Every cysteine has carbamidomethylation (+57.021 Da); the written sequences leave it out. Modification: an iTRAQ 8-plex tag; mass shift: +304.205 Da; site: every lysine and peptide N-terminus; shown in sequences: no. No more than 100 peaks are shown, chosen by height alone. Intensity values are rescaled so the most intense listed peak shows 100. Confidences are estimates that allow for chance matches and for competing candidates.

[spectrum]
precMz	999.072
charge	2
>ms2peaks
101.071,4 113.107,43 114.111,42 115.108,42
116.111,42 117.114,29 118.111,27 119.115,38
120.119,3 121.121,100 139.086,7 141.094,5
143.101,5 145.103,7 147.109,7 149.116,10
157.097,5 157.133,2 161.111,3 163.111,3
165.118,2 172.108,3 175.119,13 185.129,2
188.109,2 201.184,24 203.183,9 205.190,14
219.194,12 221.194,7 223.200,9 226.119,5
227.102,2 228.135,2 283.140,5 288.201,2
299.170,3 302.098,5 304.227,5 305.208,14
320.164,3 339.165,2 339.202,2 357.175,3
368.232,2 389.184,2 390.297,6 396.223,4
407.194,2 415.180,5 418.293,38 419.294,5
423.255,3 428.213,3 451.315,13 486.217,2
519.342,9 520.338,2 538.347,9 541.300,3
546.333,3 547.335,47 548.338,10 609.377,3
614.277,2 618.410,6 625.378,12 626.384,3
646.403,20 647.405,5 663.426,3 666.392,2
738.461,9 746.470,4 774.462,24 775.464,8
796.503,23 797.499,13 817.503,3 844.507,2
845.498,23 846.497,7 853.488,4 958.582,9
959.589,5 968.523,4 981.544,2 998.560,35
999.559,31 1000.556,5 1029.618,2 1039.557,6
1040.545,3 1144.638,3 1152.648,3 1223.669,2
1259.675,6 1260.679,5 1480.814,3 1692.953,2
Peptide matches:
  LEVQAIADDISSK (prob. 0.99)
PTMs: only the fixed ones; Elemental formula: C73[13C]14H149N21[15N]2O29; Monoisotopic mass: 1996.1302 Da; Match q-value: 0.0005; Precursor neutral mass: 1996.129 Da
Peak identities: 451.315: y1; 538.347: y2; 625.378: y3; 738.461: y4; 853.488: y5; 968.523: y6; 1039.557: y7; 1223.669: y9; 418.293: b1; 547.335: b2; 646.403: b3; 774.462: b4; 845.498: b5; 958.582: b6; 1029.618: b7; 1144.638: b8; 1259.675: b9; 520.338: y2-H2O; 390.297: a1; 519.342: a2; 618.410: a3; 746.470: a4; 817.503: a5; 157.133: int AI-CO; 185.129: int AI; 228.135: int VQ; 299.170: int VQA; 302.098: int ADD; 339.165: int EVQ-H2O; 357.175: int EVQ; 415.180: int IADD; 428.213: int EVQA; 101.071: immonium Q; 305.208: whole tag; 113.107: reporter ion; 114.111: reporter ion; 115.108: reporter ion; 116.111: reporter ion; 117.114: reporter ion; 118.111: reporter ion; 119.115: reporter ion; 120.119: reporter ion; 121.121: reporter ion; 419.294: b1 isotope; 548.338: b2 isotope; 626.384: y3 isotope; 647.405: b3 isotope; 775.464: b4 isotope; 846.497: b5 isotope; 959.589: b6 isotope; 1260.679: b9 isotope

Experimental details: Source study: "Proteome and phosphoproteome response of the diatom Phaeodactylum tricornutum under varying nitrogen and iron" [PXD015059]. Sample origin: Phaeodactylum tricornutum. Experimental condition: material: cells. The sample was digested using trypsin. MS used: LTQ Orbitrap Velos.